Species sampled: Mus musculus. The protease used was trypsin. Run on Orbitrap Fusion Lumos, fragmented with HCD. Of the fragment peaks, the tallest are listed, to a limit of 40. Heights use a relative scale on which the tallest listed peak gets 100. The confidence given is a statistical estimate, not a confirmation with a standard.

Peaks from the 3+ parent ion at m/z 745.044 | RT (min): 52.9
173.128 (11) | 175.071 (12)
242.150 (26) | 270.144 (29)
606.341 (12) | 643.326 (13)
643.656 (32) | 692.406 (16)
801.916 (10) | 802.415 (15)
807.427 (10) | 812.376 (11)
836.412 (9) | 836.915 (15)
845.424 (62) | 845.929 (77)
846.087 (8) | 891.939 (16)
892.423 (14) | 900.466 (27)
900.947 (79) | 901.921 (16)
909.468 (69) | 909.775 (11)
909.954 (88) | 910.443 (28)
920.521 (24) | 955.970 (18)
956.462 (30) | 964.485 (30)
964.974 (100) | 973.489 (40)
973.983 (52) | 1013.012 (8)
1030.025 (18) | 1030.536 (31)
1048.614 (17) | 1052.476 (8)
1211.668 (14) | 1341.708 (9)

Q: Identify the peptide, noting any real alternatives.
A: SSLQQSDFEYKLDREFLK 99%

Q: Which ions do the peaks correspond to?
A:
- 175.071: b2
- 242.150: LQ internal
- 270.144: b3-H2O
- 606.341: y9^2
- 692.406: y5
- 801.916: y12^2
- 802.415: y12^2+i
- 807.427: y6
- 836.412: y13-H2O^2
- 836.915: y13-NH3^2
- 845.424: y13^2
- 845.929: y13^2+i
- 900.466: y14-H2O^2
- 900.947: y14-NH3^2
- 909.468: y14^2
- 920.521: y7
- 964.485: y15-H2O^2
- 964.974: y15-NH3^2
- 973.489: y15^2
- 973.983: y15^2+i
- 1030.025: y16^2
- 1048.614: y8
- 1211.668: y9